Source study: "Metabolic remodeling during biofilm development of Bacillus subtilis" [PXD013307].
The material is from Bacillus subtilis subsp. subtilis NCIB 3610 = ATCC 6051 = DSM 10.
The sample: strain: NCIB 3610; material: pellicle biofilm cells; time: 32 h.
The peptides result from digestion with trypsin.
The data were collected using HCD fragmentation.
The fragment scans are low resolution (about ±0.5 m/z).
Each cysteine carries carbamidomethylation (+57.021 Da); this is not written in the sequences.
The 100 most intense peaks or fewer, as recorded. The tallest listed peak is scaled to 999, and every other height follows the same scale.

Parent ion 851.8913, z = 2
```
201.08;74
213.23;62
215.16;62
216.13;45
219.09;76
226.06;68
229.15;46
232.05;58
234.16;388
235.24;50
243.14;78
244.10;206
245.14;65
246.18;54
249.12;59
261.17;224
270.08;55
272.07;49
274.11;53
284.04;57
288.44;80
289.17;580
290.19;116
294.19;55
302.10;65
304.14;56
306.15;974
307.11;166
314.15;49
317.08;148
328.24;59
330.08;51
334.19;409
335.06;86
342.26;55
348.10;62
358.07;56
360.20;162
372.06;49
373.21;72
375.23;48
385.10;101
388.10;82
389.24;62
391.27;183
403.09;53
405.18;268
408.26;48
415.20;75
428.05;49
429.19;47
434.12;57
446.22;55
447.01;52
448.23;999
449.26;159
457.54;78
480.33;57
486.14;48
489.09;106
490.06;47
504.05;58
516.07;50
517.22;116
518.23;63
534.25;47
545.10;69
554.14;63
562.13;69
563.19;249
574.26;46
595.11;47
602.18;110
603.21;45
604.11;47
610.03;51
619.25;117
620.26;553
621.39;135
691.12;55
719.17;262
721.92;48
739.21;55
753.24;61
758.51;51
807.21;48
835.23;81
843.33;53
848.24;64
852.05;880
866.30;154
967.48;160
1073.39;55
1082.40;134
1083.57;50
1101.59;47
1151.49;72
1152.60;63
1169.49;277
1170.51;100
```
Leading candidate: WFAESDTFVGN(+0.98)GPFK (95%)
Formula: C81H107N17O24 | Theoretical neutral mass: 1701.7675 Da | Mass error: +0.3 ppm | Cleavages seen: 12 of 14 | Observed mass: 1701.768 Da | Residues whose order the peaks leave open: W1-F2, F14-K15
Labelled peaks:
m/z 294.19: y2
m/z 306.15: a2
m/z 334.19: b2
m/z 360.20: y7²⁺
m/z 373.21: y3-H2O
m/z 391.27: y3
m/z 405.18: b3
m/z 448.23: y4
m/z 449.26: y4 iso1
m/z 534.25: b4
m/z 563.19: y5
m/z 602.18: y6-H2O
m/z 620.26: y6
m/z 719.17: y7
m/z 866.30: y8
m/z 967.48: y9
m/z 1082.40: y10
m/z 1151.49: y11-H2O
m/z 1169.49: y11
m/z 1170.51: y11 iso1